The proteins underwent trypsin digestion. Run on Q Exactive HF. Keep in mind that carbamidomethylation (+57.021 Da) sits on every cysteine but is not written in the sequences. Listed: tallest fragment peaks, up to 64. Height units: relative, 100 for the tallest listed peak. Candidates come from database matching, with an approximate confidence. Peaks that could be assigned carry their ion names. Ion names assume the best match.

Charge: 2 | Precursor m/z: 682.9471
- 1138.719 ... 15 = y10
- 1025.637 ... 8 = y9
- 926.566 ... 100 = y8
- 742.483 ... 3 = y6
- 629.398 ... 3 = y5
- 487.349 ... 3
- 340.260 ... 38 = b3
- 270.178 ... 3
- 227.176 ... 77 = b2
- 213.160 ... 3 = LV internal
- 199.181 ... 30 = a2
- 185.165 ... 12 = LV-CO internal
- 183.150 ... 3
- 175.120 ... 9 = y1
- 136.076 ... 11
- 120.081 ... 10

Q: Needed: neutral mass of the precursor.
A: That works out to 1363.880 Da: (m/z − 1.00728) × 2.

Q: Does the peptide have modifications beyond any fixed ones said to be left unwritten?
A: No.

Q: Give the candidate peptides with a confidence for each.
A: LLLVPSILVLER, firm

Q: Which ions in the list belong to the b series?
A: b2 and b3.

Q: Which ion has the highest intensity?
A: Ion y8 is the peak at m/z 926.566: the last 8 residues (PSILVLER), charge 1+.